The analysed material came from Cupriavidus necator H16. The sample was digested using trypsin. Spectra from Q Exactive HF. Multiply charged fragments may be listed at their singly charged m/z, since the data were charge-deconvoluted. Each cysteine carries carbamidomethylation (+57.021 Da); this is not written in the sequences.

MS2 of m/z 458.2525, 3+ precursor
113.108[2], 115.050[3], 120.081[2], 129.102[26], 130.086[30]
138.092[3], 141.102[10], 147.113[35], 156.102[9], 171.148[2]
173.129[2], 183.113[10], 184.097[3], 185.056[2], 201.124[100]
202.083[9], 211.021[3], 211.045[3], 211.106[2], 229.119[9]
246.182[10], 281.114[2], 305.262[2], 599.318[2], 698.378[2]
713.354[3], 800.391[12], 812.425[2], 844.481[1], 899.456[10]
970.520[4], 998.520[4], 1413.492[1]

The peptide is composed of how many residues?
Length: 12 residues.

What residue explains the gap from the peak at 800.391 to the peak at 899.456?
The gap equals 99.065 and corresponds to valine (V), which has a residue mass of 99.068.

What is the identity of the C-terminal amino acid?
Lysine, symbol K.

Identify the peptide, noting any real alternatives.
DLSNVDRVEVVK
Certainty: very high

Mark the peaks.
y1-H2O (129.102) | y1-NH3 (130.086) | y1 (147.113) | y3++ (173.129) | a2 (201.124) | int. SN (202.083) | b2-H2O (211.106) | b2 (229.119) | y2 (246.182) | b7 (800.391) | b8 (899.456)